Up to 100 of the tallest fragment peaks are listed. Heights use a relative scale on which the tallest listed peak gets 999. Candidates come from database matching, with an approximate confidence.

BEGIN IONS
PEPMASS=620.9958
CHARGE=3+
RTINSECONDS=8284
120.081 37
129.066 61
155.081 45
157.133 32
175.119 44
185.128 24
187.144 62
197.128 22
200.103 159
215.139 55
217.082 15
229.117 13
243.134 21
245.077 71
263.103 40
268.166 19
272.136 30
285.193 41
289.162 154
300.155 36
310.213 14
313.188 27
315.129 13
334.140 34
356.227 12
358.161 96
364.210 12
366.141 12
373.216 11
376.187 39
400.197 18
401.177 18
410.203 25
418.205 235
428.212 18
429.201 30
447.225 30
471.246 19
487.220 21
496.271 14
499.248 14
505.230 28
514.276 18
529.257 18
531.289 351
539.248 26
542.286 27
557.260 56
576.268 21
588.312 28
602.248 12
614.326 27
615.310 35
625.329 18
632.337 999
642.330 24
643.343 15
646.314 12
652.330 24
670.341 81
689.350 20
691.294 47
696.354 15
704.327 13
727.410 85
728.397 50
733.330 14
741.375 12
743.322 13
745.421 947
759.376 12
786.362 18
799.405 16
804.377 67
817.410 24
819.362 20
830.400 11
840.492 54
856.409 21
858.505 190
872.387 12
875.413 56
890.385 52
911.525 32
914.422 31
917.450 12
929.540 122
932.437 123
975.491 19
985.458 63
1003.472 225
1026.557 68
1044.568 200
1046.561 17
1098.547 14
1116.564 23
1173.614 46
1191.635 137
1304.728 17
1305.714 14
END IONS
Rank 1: GAALDELFDAILTLENR [0.99]
PTMs: none | Elemental formula: C82H133N21O28 | Explained intensity: 86% | Cleavages seen: 15 of 16 | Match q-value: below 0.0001
Ion assignments:
  120.081 immonium F
  129.066 b2
  157.133 int AL-CO
  175.119 y1
  185.128 int AL
  187.144 int LT-CO
  197.128 int LT-H2O
  200.103 b3
  215.139 int LT
  217.082 int DE-CO
  229.117 int LD
  243.134 int EL
  245.077 int DE
  263.103 int FD
  272.136 y2-NH3
  285.193 a4
  289.162 y2
  300.155 int ALD
  313.188 b4
  334.140 int FDA
  358.161 int LDE
  364.210 y6-H2O++
  373.216 y6++
  376.187 int LFD
  400.197 y3-H2O
  401.177 y3-NH3
  410.203 b5-H2O
  418.205 y3
  428.212 b5
  429.201 int ALDE
  447.225 int LFDA
  471.246 int LDEL
  505.230 int DELF
  514.276 y9-NH3++
  531.289 y4
  539.248 b6-H2O
  557.260 b6
  614.326 y5-H2O
  632.337 y5
  652.330 b7-H2O
  670.341 b7
  727.410 y6-H2O
  728.397 y6-NH3
  745.421 y6
  799.405 b8-H2O
  817.410 b8
  840.492 y7-H2O
  858.505 y7
  911.525 y8-H2O
  914.422 b9-H2O
  929.540 y8
  932.437 b9
  985.458 b10-H2O
  1003.472 b10
  1026.557 y9-H2O
  1044.568 y9
  1098.547 b11-H2O
  1116.564 b11
  1191.635 y10
  1304.728 y11

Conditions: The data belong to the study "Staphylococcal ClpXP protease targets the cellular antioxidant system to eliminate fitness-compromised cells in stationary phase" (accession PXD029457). Sample: Staphylococcus aureus. Peptides were produced with trypsin as the protease. The instrument in this experiment was Orbitrap Fusion Lumos.